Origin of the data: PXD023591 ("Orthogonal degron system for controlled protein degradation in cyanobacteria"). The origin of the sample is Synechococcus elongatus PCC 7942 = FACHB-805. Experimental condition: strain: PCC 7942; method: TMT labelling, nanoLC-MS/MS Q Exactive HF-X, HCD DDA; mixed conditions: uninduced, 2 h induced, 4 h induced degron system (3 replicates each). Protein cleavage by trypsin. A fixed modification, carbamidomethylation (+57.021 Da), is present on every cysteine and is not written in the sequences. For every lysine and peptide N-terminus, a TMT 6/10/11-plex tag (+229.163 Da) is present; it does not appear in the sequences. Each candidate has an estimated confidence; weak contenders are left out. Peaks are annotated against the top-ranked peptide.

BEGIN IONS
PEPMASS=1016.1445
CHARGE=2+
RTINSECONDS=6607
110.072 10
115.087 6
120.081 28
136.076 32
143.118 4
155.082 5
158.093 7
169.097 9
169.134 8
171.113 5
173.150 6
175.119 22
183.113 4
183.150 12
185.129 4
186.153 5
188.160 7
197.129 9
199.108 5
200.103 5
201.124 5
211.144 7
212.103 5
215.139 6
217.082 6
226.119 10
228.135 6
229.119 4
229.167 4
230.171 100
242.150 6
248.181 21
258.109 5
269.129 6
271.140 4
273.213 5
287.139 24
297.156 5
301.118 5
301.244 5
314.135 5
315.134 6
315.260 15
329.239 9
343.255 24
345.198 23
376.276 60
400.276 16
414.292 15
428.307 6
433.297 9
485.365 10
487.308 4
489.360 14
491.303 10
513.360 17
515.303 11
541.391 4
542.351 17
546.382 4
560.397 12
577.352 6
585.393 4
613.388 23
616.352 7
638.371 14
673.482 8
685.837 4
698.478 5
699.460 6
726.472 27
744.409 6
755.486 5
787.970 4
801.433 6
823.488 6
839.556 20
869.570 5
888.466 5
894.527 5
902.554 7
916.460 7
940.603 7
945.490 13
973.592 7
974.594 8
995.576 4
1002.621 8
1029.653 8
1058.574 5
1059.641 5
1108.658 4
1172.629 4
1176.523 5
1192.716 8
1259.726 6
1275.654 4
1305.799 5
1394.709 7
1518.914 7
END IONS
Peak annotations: cleaved tag (230.171) | y1 (376.276) | imm(Y) (136.076) | b5 (726.472) | b1 (343.255) | b4 (613.388) | b6 (839.556) | b3 (542.351) | a1 (315.260) | b2 (414.292) | y2 (489.360) | y3 (560.397) | b7 (1002.621) | y4 (673.482) | y8 (1029.653) | y9 (1192.716) | b10 (1259.726) | int GAE (258.109) | y10 (1305.799) | b8 (1059.641) | a5 (698.478) | int AQA (271.140) | a4 (585.393)
Leading candidate: LAQALLYGAEVLAIK, 0.90
Modifications: only the fixed ones
Precursor error: +9.8 ppm
Matched intensity: 42%
Neutral mass: 2030.274 Da
Residues whose order the peaks leave open: A9-E10